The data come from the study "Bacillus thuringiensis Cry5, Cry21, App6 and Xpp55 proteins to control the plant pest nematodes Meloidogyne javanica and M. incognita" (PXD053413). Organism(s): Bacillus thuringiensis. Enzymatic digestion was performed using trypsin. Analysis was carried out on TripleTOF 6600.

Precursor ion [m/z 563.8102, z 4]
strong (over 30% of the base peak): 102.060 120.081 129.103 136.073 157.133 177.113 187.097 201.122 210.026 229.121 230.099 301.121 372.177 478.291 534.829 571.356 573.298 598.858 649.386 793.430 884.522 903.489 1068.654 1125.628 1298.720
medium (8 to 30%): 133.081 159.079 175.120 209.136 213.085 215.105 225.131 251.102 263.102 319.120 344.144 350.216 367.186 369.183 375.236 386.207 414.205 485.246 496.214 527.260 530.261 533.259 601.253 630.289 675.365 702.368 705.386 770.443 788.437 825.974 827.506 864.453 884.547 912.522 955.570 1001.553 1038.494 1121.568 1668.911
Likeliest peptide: ALDNAVEELTQIAGQKPVVTR (confidence 99%)
Precursor mass error: -2.4 ppm
Intensity explained: 32%
Cleavages seen: 12 of 20
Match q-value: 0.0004
Protein's organism: Bacillus thuringiensis
Order not fixed by the main ion series: A1-N4, A5-V6, E8-L9, Q15-K16, P17-V18, V19-T20
Peak assignments: a(2) at 157.133, y(1) at 175.120, int(EEL) at 372.177, y(3) at 375.236, a(4) at 386.207, b(4) at 414.205, y(9)++ at 478.291, y(10)++ at 534.829, y(5) at 571.356, y(11)++ at 598.858, y(12)++ at 649.386, y(14)++ at 770.443, y(15)-H2O++ at 825.974, y(7) at 827.506, y(8) at 884.522, y(9) at 955.570, b(10)-H2O at 1038.494, y(10) at 1068.654, y(15) at 1668.911